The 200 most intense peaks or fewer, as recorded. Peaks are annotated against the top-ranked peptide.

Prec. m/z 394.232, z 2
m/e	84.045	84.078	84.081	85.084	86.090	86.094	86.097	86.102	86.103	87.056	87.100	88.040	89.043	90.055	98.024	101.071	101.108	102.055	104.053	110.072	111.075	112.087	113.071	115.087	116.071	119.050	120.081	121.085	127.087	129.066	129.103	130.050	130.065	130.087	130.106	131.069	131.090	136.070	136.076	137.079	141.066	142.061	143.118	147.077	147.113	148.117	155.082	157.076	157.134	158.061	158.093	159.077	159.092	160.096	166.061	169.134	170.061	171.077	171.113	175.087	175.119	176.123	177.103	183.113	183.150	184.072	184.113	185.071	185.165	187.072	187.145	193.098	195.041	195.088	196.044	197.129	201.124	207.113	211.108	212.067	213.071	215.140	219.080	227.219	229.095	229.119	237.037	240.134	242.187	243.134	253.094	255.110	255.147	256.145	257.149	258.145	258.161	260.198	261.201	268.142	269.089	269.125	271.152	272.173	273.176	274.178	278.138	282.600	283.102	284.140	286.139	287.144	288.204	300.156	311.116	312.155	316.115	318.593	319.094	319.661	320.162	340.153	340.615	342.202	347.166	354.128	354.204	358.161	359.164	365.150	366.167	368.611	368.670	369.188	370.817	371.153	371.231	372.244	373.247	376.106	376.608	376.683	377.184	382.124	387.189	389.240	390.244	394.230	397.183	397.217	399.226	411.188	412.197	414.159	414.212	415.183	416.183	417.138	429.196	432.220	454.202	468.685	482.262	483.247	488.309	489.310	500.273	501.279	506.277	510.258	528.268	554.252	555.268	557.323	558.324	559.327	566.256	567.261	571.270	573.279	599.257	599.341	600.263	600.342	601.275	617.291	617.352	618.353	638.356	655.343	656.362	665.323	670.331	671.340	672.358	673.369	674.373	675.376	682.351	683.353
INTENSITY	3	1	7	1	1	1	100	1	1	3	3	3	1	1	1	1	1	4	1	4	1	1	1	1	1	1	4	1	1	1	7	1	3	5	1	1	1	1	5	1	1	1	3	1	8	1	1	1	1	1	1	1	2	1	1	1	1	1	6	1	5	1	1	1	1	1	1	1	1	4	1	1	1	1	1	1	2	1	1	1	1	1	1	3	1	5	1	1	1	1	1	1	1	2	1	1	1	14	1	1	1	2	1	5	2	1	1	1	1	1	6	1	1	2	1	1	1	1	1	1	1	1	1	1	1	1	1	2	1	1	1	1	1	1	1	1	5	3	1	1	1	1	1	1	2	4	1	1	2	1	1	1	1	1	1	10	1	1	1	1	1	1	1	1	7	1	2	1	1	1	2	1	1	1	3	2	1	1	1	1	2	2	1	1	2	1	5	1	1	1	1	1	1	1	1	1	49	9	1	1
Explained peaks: 86.10 -> immonium L/I, 674.37 -> y6, 260.20 -> y2, 415.18 -> int GEVE, 675.38 -> y6 M+1, 147.11 -> y1, 84.08 -> immonium K-NH3, 129.10 -> y1-H2O, 488.31 -> y4, 171.11 -> b2, 286.14 -> int GEV, 617.35 -> y5, 371.23 -> y3-H2O, 130.09 -> y1-NH3, 229.12 -> int EV, 389.24 -> y3, 102.06 -> immonium E, 187.07 -> int GE, 143.12 -> a2, 84.05 -> immonium E-H2O, 528.27 -> b5, 500.27 -> a5, 300.16 -> b3, 358.16 -> int EVE, 599.34 -> y5-H2O, 201.12 -> int EV-CO, 242.19 -> y2-H2O, 656.36 -> y6-H2O, 342.20 -> int VEL, 416.18 -> int GEVE M+1, 261.20 -> y2 M+1, 618.35 -> y5 M+1, 489.31 -> y4 M+1, 243.13 -> int EL, 399.23 -> b4, 510.26 -> b5-H2O, 215.14 -> int EL-CO, 340.15 -> int EVE-H2O, 211.11 -> int EV-H2O, 287.14 -> int GEV M+1, 159.08 -> int GE-CO, 394.23 -> prec++, 359.16 -> int EVE M+1, 85.08 -> immonium K-NH3 M+1, 390.24 -> y3 M+1, 148.12 -> y1 M+1, 600.34 -> y5-H2O M+1, 101.11 -> immonium K, 501.28 -> a5 M+1, 131.09 -> y1-NH3 M+1
Ranking:
  IGEVELK - near certain
Matched intensity: 68%; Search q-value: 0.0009; Order not shown by the fragments: none

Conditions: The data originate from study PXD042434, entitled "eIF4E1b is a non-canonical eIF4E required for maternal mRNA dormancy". The biological source of the sample is Danio rerio. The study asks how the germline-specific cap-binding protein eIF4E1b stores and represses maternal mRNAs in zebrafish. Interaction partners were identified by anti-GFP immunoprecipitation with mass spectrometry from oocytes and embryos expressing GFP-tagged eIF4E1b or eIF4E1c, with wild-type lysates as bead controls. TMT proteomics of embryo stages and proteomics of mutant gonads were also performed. The peptides result from digestion with trypsin. Fragmentation technique: HCD.